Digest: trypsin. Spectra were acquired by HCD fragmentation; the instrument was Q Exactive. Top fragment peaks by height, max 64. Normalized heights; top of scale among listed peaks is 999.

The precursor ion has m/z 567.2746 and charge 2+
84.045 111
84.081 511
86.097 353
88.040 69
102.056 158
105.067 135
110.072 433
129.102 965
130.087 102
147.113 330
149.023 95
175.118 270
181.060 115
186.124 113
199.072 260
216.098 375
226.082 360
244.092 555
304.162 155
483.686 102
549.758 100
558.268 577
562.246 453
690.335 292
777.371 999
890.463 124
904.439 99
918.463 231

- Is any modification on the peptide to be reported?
  No.

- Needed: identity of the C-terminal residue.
  Arginine, symbol R.

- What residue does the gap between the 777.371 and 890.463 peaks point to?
  The interval measures 113.092 and matches leucine or isoleucine (L/I), residue mass 113.084.

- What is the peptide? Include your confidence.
  ENISKEEER
Confidence: very strong
Runners-up: nothing close

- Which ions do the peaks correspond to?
  84.045 imm. E-H2O | 84.081 imm. K-NH3 | 86.097 imm. L/I | 102.056 a1+ | 175.118 y1+ | 216.098 a2+ | 226.082 b2-H2O+ | 244.092 b2+ | 304.162 y2+ | 558.268 prec-H2O++ | 562.246 y4+ | 690.335 y5+ | 777.371 y6+ | 890.463 y7+